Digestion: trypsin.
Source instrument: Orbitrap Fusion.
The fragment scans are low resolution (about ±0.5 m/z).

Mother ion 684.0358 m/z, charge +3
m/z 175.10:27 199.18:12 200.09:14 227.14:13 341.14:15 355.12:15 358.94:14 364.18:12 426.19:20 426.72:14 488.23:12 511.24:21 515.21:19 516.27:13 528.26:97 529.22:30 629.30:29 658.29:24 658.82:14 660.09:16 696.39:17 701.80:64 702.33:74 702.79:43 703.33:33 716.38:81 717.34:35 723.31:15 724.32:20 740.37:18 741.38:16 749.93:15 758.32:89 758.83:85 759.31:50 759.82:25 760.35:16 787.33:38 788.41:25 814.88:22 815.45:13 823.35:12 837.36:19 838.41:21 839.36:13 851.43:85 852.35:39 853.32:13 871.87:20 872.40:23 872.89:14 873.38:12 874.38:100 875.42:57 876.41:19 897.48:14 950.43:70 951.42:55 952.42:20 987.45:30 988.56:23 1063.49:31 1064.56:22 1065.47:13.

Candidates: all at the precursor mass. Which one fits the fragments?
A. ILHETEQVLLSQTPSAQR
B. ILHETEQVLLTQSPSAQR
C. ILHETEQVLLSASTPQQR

(C)
Totals of matched b and y ions: 13 for A, 12 for B and 15 for C.

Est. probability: 0.99
Explained peaks:
* 175.10 = y1 +R
* 528.26 = y4 +PQQ
* 629.30 = y5 +T
* 716.38 = y6 +S
* 787.33 = y7 +A
* 874.38 = y8 +S
* 987.45 = y9 +L
* 227.14 = b2 +IL
* 364.18 = b3 +H
* 723.31 = b6 +ETE
* 851.43 = b7 +Q
* 426.19 = b7²⁺
* 950.43 = b8 +V
* 1063.49 = b9 +L
* 511.24 = y4-NH3
* 658.82 = b12-H2O²⁺
* 702.33 = b13-H2O²⁺
* 199.18 = a2
* 823.35 = a7
* 529.22 = y4 M+1
* 717.34 = y6 M+1
* 852.35 = b7 M+1
* 875.42 = y8 M+1
* 988.56 = y9 M+1
* 1064.56 = b9 M+1